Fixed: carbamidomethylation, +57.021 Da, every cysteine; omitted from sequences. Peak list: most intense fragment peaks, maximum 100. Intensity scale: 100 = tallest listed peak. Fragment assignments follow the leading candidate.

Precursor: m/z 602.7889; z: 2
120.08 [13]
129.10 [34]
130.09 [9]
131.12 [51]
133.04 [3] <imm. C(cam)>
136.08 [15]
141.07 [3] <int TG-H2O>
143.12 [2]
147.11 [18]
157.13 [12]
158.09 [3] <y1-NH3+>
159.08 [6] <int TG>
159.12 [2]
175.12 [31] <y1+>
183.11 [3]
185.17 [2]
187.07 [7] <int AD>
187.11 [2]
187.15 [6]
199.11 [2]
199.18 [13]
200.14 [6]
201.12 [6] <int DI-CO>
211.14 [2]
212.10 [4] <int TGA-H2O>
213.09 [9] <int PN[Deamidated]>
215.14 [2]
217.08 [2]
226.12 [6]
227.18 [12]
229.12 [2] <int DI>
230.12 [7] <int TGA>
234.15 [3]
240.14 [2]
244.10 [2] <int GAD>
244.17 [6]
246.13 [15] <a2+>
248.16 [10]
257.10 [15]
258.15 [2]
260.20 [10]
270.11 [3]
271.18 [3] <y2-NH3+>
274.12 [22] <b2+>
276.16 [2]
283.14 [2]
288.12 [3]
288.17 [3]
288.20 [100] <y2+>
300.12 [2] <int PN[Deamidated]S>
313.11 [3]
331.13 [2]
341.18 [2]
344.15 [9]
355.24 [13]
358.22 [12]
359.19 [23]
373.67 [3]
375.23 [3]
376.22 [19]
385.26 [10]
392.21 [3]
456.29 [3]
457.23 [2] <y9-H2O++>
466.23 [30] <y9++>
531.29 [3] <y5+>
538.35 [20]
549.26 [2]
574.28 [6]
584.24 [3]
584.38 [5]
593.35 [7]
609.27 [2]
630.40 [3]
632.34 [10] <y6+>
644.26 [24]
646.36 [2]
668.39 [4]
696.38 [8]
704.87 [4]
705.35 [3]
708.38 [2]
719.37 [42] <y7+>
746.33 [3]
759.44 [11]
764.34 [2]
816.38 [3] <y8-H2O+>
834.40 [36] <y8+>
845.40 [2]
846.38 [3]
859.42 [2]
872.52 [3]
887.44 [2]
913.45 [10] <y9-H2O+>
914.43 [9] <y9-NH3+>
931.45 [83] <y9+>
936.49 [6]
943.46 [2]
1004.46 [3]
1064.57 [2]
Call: LCPN[Deamidated]STGADIR 0.99
Mods: deamidation on N4
Formula: C48H81N15O19S
Calculated monoisotopic mass: 1203.5554 Da
Bond coverage: 7 of 10
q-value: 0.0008
Residues whose order the peaks leave open: L1-C2, G7-D9

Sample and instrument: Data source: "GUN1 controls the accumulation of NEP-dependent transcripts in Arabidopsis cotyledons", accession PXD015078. Taxon: Arabidopsis thaliana. Recorded for this sample: strain: Col-0; genotype: wild type; material: seedlings (cotyledons); treatment: lincomycin; time: 6 days after sowing; extract: soluble protein fraction. The sample was digested using trypsin. Tandem mass spectra were obtained on Q Exactive.